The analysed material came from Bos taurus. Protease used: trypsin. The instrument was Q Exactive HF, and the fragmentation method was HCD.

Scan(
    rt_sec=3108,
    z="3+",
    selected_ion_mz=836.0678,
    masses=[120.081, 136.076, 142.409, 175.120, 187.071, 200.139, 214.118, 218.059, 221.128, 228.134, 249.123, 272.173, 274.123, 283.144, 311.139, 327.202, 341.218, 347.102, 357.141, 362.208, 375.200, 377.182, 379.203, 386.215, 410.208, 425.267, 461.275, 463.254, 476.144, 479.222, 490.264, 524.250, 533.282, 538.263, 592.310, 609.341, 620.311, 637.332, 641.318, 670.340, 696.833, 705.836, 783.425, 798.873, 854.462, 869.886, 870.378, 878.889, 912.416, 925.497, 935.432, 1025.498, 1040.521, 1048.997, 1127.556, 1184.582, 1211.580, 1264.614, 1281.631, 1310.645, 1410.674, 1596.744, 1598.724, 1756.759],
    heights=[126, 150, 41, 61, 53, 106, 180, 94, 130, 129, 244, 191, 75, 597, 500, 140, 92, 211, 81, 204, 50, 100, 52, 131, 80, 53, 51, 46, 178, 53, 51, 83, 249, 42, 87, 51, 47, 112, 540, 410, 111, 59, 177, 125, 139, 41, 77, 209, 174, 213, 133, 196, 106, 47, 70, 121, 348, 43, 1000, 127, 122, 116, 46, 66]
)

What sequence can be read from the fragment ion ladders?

A neutral mass of 2505.182 Da follows from the precursor at m/z 836.0678 with charge 3+.

y series, C-terminal end first, starting from the mass of water plus a proton (19.018):
y1 175.120: +156.102 = R
y2 272.173: +97.053 = P
y3 386.215: +114.042 = N
y4 533.282: +147.067 = F
y5 670.340: +137.058 = H
y6 783.425: +113.085 = L/I
y7 854.462: +71.037 = A
y8 925.497: +71.035 = A
y9 1040.521: +115.024 = D
y10 1127.556: +87.035 = S
y11 1184.582: +57.026 = G
y12 1281.631: +97.049 = P
y13 1410.674: +129.043 = E
y? 1596.744: +186.070 = a gap, perhaps W, or A + D, or E + G
y? 1756.759: +160.015 = C(+57.02)
Delta mass, final y ion to intact peptide (MH+): 749.43 = a gap, left open

b ions, from the N-terminus, starting at a proton (1.007):
b2 311.139: +310.132 = a gap, perhaps F + Y
b3 410.208: +99.069 = V
b4 524.250: +114.042 = N
b5 637.332: +113.082 = L/I

b 637.332 plus y 1756.759 differs from the neutral mass plus two protons by 113.11 = L/I

Result: <310.132>VNLLC[+57.0215]<186.070>EPGSDAALHFNPR, incomplete where a mass is shown. Leu and Ile weigh the same, so both are written L.

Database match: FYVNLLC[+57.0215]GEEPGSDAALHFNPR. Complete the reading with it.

310.132: FY, 310.132 by calculation
186.070: GE, 186.064 by calculation
Whole peptide: calculated 2505.175 Da, measured 2505.182.

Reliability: high, 99%
Peak annotations: 1281.631 is y12 | 283.144 is a2 | 641.318 is y12²⁺ | 311.139 is b2 | 670.340 is y5 | 533.282 is y4 | 925.497 is y8 | 347.102 is int(C[+57.0215]GE) | 878.889 is y16²⁺ | 272.173 is y2 | 214.118 is int(VN) | 476.144 is int(C[+57.0215]GEE) | 783.425 is y6 | 136.076 is Imm-Y | 327.202 is int(VNL) | 854.462 is y7 | 935.432 is y17²⁺ | 386.215 is y3 | 228.134 is int(NL) | 120.081 is Imm-F | 798.873 is y15²⁺ | 1410.674 is y13 | 1184.582 is y11 | 1596.744 is y15 | 637.332 is b5 | 696.833 is y13-H2O²⁺ | 1040.521 is y9 | 200.139 is int(NL-CO) | 377.182 is int(YVN) | 218.059 is int(C[+57.0215]G) | 341.218 is int(NLL) | 524.250 is b4 | 357.141 is int(PGSD) | 410.208 is b3 | 870.378 is y16-NH3²⁺ | 274.123 is int(LC[+57.0215]) | 1127.556 is y10 | 1756.759 is y16 | 175.120 is y1 | 705.836 is y13²⁺ | 187.071 is int(GE) | 609.341 is a5 | 490.264 is int(YVNL) | 620.311 is b5-NH3 | 1048.997 is y19²⁺ | 463.254 is y8²⁺ | 1264.614 is y12-NH3 | 869.886 is y16-H2O²⁺